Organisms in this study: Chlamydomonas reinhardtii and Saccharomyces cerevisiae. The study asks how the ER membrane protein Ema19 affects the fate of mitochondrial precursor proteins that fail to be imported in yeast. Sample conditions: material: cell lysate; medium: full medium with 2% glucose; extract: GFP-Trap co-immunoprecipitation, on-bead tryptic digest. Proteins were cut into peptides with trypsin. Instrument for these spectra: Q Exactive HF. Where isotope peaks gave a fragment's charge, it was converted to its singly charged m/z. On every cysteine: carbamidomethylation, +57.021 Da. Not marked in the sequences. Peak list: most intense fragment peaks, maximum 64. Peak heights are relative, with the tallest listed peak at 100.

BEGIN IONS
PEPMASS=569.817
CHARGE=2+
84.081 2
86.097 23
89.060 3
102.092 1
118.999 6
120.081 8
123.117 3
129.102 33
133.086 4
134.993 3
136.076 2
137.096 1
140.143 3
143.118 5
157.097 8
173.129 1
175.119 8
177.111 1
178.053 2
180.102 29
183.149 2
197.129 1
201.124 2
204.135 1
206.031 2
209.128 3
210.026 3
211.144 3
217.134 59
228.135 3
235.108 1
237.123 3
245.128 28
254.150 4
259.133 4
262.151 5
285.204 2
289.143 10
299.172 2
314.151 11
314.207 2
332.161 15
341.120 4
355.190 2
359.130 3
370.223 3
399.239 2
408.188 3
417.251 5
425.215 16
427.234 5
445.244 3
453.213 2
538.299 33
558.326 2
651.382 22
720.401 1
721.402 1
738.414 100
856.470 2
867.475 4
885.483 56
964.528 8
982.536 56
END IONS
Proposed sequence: [Carbamyl]-IPFSILYSR
Confidence in the match: 0.90
Modified residues: carbamylation on the N-terminus
Theoretical neutral mass: 1137.6182 Da
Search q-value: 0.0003
Order not shown by the fragments: none
Assignments: 175.119 is y1+ | 262.151 is y2+ | 425.215 is y3+ | 538.299 is y4+ | 651.382 is y5+ | 738.414 is y6+ | 885.483 is y7+ | 982.536 is y8+ | 157.097 is b1+ | 254.150 is b2+ | 408.188 is y3-NH3+ | 720.401 is y6-H2O+ | 867.475 is y7-H2O+ | 129.102 is a1+ | 173.129 is internal SI-CO | 201.124 is internal SI | 217.134 is internal PF-CO | 235.108 is internal FS | 245.128 is internal PF | 314.151 is internal PFS-H2O | 314.207 is internal SIL | 332.161 is internal PFS | 445.244 is internal PFSI | 558.326 is internal PFSIL | 86.097 is immonium L/I | 120.081 is immonium F | 136.076 is immonium Y